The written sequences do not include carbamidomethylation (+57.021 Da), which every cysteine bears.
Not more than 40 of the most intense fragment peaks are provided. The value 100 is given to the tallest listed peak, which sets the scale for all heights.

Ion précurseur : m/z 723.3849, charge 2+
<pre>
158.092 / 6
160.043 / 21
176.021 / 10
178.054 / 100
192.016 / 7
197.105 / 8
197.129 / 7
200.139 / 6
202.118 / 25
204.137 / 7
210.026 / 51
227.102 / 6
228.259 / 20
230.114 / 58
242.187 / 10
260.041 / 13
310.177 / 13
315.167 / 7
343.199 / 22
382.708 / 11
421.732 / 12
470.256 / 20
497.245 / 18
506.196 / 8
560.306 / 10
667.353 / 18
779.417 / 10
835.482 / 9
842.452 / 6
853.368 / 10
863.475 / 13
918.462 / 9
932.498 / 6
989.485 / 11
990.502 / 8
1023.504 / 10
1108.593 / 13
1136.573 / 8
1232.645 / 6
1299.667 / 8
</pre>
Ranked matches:
#1 GRPADGLPVCLYK, 99%
PTMs: only the fixed ones; Intensity explained: 25%; Bonds covered: 8 of 12; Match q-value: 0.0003; Stretches of unproven order: G1-R2, P3-D5, G6-L7
Peak annotations:
197.105,b2-NH3
310.177,y2
382.708,b8²⁺
497.245,b5
667.353,b7
779.417,y6
835.482,a9
863.475,b9
932.498,y8-NH3
1023.504,b10
1108.593,a11
1136.573,b11
1232.645,y11
1299.667,b12

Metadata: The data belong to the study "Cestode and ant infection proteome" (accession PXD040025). This one is from Temnothorax nylanderi. Digestion enzyme: trypsin. Recorded with HCD fragmentation (instrument: Q Exactive HF).